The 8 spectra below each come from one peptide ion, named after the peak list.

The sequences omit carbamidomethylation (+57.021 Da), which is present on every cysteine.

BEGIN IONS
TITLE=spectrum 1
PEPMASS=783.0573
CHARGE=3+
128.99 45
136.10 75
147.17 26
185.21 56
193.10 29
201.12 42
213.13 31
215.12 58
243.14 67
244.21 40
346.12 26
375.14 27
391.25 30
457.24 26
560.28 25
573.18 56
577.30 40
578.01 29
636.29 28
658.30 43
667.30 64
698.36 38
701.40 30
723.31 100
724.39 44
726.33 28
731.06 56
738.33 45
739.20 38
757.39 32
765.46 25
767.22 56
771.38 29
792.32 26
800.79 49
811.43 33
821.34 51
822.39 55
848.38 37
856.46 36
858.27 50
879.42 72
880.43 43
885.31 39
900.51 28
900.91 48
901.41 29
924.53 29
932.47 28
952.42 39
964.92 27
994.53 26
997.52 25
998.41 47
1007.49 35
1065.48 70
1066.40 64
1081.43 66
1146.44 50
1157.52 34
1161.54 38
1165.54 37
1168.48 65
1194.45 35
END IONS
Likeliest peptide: IEIKPPISQM[Oxidation]EGEGVFANSER
Certainty: high, 90%
Assigned peaks: a2 215.12, b2 243.14, y3 391.25, b10 2+ 577.30, y6 723.31, y6 13C 724.39, y7 822.39, y8 879.42, y8 13C 880.43, y17 2+ 932.47, y10 1065.48, y11 1194.45

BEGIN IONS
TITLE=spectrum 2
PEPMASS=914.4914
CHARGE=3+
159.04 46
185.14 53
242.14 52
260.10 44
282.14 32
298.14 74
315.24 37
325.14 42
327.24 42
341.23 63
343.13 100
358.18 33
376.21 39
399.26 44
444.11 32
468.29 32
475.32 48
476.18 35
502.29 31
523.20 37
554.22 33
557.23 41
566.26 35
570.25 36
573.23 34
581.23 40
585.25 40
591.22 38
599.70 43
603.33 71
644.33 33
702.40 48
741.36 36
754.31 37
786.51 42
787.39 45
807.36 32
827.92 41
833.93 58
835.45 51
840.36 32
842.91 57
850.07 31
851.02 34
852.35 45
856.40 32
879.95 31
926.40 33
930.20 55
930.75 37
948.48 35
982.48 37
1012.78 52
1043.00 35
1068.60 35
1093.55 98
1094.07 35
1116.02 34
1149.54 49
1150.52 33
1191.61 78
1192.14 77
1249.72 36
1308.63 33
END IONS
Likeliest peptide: SATTPVTTSLVHLFHGNLYVQVQTK
Certainty: very high, 99%
Assigned peaks: b2 159.04, b3-H2O 242.14, b3 260.10, y3 376.21, y4 475.32, b6 557.23, y5 603.33, y6 702.40, b8-H2O 741.36, y14 2+ 842.91, y16 2+ 948.48, y19 2+ 1093.55, y10 1149.54, y10 13C 1150.52, y21 2+ 1191.61, b13 1308.63

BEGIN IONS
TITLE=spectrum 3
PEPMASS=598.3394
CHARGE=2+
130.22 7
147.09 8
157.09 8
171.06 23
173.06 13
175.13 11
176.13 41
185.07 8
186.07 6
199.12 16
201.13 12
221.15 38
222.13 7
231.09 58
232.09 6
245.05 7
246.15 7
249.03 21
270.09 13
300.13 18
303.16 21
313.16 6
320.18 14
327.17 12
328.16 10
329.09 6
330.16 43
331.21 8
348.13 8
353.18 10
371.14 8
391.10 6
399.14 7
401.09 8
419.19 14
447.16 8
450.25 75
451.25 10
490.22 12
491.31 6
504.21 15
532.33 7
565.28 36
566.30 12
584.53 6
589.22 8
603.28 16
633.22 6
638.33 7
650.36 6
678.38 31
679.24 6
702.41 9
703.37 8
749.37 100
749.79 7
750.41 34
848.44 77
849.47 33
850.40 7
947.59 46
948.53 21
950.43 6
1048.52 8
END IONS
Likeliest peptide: FTVVAIDFGVK
Certainty: very high, 99%
Assigned peaks: y1 147.09, a2 221.15, b2-H2O 231.09, y2 246.15, b2 249.03, y3 303.16, a3 320.18, b3-H2O 330.16, b3 348.13, a4 419.19, b4 447.16, y4 450.25, y4 13C 451.25, y5 565.28, y5 13C 566.30, precursor-H2O 2+ 589.22, y6 678.38, y6 13C 679.24, y7 749.37, y8 848.44, y8 13C 849.47, y9 947.59, y9 13C 948.53, b9 950.43, y10 1048.52

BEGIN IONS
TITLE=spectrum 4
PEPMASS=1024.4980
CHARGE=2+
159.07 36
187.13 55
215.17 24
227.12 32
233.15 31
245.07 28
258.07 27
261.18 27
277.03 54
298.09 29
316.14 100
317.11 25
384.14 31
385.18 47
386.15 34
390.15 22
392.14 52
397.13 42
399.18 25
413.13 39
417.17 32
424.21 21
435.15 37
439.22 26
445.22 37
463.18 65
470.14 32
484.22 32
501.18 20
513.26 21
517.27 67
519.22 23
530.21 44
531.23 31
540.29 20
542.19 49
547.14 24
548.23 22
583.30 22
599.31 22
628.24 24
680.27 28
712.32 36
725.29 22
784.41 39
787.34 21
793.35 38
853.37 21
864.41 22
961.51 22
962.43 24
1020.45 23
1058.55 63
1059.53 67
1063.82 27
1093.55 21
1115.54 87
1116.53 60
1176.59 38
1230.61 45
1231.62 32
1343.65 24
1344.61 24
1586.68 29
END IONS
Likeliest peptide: ADEFIELDGPPAFELEQK
Certainty: very high, 99%
Assigned peaks: a2 159.07, b2 187.13, y2-NH3 258.07, b3-H2O 298.09, b3 316.14, a4 435.15, b4-H2O 445.22, b4 463.18, y4 517.27, y5-H2O 628.24, y6 793.35, y7 864.41, y8 961.51, a9 962.43, y9 1058.55, y10 1115.54, y10 13C 1116.53, y11 1230.61, y11 13C 1231.62, y12 1343.65, y12 13C 1344.61

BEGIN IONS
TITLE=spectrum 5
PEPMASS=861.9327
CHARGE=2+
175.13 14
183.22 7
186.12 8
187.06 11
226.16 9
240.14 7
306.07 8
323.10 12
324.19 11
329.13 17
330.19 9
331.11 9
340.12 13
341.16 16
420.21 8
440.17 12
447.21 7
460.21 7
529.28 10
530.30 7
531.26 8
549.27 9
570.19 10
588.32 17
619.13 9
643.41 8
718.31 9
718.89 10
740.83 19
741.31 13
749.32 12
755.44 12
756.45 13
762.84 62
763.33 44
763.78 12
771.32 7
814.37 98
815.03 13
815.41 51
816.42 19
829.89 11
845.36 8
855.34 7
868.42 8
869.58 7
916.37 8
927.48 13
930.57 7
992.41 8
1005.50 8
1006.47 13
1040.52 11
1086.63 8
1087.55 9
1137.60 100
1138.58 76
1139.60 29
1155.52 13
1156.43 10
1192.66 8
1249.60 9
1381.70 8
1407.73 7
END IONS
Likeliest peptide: NAMNTGEHLLIAEPGR
Certainty: high, 90%
Assigned peaks: y1 175.13, b2 186.12, y3 329.13, y4-H2O 440.17, y5 529.28, b7 718.31, y7 755.44, b8 855.34, y8 868.42, y9 1005.50

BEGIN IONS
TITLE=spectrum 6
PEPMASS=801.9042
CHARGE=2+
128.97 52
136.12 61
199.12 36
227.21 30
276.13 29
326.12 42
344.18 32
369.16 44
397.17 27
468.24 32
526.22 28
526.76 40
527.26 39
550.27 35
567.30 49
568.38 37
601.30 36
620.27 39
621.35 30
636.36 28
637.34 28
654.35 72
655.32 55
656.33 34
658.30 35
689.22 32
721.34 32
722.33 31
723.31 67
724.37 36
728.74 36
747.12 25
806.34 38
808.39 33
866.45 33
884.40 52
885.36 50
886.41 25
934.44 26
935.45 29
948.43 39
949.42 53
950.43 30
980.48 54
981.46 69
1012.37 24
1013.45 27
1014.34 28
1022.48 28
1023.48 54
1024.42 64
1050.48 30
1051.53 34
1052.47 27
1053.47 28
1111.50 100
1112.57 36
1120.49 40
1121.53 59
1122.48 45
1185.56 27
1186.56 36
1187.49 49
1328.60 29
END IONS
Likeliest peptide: FKSEPENLGPDLEK
Certainty: high, 90%
Assigned peaks: y2 or b2 276.13, y5 601.30, y6 658.30, y9 1014.34, y10 1111.50, y10 13C 1112.57

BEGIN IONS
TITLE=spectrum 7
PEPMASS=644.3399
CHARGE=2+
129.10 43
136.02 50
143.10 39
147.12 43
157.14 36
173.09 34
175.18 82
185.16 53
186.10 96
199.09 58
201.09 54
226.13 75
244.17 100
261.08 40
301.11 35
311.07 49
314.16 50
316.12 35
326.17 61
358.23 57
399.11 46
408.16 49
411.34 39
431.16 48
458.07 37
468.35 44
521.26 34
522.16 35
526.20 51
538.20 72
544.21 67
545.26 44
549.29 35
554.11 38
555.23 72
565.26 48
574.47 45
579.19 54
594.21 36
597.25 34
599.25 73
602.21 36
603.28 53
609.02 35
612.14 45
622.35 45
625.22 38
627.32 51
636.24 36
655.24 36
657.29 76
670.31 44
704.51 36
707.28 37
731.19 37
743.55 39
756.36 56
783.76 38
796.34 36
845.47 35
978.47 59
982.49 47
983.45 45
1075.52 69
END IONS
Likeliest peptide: TGFPEVIWGPGK
Certainty: high, 90%
Assigned peaks: y1 147.12, y2-H2O 186.10, y3 301.11, y4 358.23, y5-H2O 526.20, y5 544.21, y10 2+ 565.26, y6 657.29, y7 756.36, y9 982.49

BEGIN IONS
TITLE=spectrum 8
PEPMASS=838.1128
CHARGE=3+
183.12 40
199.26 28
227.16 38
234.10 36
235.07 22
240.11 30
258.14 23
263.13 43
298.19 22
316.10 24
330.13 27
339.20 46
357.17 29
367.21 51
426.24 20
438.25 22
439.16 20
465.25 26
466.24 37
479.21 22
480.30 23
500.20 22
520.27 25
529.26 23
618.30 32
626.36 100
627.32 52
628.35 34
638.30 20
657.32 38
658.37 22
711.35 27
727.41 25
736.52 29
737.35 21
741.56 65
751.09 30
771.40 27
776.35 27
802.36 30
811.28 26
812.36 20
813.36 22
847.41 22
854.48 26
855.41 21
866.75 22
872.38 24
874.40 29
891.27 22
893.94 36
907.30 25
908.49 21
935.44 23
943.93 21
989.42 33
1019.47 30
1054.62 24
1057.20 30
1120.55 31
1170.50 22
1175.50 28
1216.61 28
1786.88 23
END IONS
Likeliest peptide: NFPLGVVPINSASNIDYSHLQVK
Certainty: high, 90%
Assigned peaks: a2 234.10, y3-NH3 357.17, b5 529.26, y6 711.35, b7 727.41, y21 3+ 751.09, y7 874.40, y16 2+ 893.94, y8 989.42, y10 1216.61

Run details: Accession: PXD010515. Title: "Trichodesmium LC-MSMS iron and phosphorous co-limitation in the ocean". The sample was prepared from Trichodesmium erythraeum IMS101. Experimental condition: strain: IMS101. The digest was prepared with trypsin. Mass spectrometer used: Orbitrap Fusion. Low-resolution MS/MS; allow 0.5 m/z on fragment masses.